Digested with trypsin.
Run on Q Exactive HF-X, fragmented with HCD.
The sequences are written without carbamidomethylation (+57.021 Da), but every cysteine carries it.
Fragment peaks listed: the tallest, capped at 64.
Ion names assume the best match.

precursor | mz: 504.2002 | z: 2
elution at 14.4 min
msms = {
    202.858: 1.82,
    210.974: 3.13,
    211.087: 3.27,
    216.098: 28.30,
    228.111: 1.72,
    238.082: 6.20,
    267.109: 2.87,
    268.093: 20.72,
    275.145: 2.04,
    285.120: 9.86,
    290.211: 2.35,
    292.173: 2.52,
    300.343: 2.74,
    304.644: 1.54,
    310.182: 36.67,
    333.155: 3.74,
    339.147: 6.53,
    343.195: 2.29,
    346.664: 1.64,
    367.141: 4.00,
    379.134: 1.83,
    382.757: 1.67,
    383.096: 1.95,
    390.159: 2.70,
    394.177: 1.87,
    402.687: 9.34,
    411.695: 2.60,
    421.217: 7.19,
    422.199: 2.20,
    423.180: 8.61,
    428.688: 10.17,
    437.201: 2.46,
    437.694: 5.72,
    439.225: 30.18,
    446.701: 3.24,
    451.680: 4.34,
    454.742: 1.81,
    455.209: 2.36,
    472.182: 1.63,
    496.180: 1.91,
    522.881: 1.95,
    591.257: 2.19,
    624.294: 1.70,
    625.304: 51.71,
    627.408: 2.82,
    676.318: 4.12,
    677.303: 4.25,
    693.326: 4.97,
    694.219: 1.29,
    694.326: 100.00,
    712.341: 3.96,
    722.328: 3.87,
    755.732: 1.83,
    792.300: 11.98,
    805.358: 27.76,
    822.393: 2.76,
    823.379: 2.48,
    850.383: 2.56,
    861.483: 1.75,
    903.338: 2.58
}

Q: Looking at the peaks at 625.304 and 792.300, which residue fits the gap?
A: Difference 166.996, in line with serine (S) with phosphorylation (residue mass 166.998).

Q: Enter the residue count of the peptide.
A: A total of 7 residues.

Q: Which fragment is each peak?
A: 310.182 y2 +ER(+6); 439.225 y3 +E; 625.304 y4 +W; 792.300 y5 +S(ph); 216.098 b2 +SQ; 383.096 b3 +S(ph); 292.173 y2-H2O; 421.217 y3-H2O; 422.199 y3-NH3; 304.644 y4-NH3 2+; 694.326 y5-H3PO4; 903.338 y6-NH3; 411.695 y6-H3PO4 2+; 451.680 y6-H2O 2+; 285.120 b3-H3PO4; 455.209 prec-H3PO4 2+

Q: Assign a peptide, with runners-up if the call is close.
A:
  SQS(ph)WEER(+6) 99%